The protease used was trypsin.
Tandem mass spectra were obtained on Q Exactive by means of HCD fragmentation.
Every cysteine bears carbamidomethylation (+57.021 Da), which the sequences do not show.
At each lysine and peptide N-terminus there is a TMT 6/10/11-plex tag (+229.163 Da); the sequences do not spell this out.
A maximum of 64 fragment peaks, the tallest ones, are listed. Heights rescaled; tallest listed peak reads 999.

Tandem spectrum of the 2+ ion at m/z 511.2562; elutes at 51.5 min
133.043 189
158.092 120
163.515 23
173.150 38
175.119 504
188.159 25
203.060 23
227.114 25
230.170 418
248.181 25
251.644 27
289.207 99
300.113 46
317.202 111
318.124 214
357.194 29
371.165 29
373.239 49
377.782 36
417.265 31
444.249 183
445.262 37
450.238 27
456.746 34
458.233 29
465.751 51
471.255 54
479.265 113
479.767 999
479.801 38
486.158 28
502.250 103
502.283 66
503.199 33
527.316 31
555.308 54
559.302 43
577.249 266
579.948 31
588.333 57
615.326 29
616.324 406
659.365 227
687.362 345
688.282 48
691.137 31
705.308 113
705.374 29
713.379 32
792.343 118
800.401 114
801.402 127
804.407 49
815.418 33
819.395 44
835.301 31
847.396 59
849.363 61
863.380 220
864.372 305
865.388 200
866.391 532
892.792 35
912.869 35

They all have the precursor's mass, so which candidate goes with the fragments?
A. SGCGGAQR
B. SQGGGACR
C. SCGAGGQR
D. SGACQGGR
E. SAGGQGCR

SQGGGACR, candidate B. b and y ions with a match: 4 for A, 10 for B, 4 for C, 6 for D and 8 for E.

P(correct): 0.99
Identified fragments:
y1 +R	175.119
y6	577.249
y7 +Q	705.308
b1 +S	317.202
b2 +Q	445.262
b3 +G	502.283
b4 +G	559.302
b5 +G	616.324
b6 +A	687.362
b7 +C	847.396
y1-NH3	158.092
y2-NH3	318.124
y5-NH3	503.199
y7-NH3	688.282
a1	289.207
a2	417.265
a5	588.333
a6	659.365
a7	819.395
precursor-H2O^2	502.250
Imm-C(cam)	133.043
intact tag	230.170